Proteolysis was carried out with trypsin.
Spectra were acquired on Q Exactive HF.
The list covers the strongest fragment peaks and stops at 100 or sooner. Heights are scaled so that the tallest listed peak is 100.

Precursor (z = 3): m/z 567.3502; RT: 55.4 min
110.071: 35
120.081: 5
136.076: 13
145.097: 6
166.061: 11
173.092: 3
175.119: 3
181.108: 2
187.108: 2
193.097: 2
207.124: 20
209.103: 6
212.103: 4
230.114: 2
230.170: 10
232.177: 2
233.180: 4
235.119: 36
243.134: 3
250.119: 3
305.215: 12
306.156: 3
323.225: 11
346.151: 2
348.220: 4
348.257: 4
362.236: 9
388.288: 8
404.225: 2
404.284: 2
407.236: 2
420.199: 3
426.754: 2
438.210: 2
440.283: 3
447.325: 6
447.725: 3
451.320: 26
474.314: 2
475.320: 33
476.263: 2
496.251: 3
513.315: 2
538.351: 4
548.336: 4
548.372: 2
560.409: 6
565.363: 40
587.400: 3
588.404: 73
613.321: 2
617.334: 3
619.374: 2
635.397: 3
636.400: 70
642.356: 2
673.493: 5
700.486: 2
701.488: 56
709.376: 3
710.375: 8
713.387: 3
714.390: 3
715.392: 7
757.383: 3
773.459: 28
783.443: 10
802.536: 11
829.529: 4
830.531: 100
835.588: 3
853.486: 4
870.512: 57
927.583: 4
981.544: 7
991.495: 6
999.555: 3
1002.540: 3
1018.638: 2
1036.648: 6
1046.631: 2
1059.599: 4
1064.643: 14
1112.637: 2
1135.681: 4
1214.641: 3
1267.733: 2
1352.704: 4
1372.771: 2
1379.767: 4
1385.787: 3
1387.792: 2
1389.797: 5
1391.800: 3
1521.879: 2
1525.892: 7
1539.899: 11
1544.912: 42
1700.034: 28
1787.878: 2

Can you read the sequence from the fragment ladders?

The precursor is at m/z 567.3502, its charge is 3+, and its neutral mass is 1699.029 Da.

y ions in order from the C-terminus, measured from water plus a proton (19.018):
y1 451.320: +432.302 = K(+304.21)
y2 565.363: +114.043 = N
y3 636.400: +71.037 = A
y4 773.459: +137.059 = H
y5 870.512: +97.053 = P
y6 999.555: +129.043 = E
y7 1112.637: +113.082 = L/I
From the final y ion to the whole peptide (MH+): 587.40 = unidentified residues

b series (read from the N-terminus; start 1.007, a proton):
b1 362.236: +361.229 = G with the terminal +304.21
b2 475.320: +113.084 = L/I
b3 588.404: +113.084 = L/I
b4 701.488: +113.084 = L/I
b5 830.531: +129.043 = E
b6 927.583: +97.052 = P
b7 1064.643: +137.060 = H
b8 1135.681: +71.038 = A
From the last b ion to the whole peptide (MH+, less water): 546.34 = a gap that fits K(+304.21) + N (order open)

Match = (tmtpro)-GLLLEPHANK(tmtpro), mass (calc.) = 1699.028 Da. The ladders do not distinguish L from I.

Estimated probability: 99%
Annotated peaks:
y1	451.320
y2	565.363
y3	636.400
y4	773.459
y5	870.512
y6	999.555
y7	1112.637
b1	362.236
b2	475.320
b3	588.404
b4	701.488
b5	830.531
b6	927.583
b7	1064.643
b8	1135.681
y2-NH3	548.336
y3-NH3	619.374
y5-NH3	853.486
y6-H2O	981.544
b7-H2O	1046.631
a2	447.325
a3	560.409
a4	673.493
a5	802.536
a7	1036.648
precursor	1700.034
internal-HA-CO	181.108
internal-PH-CO	207.124
internal-HA	209.103
internal-PH	235.119
internal-LE	243.134
internal-PHA	306.156
internal-PHAN	420.199
H immonium	110.071
cleaved tag	305.215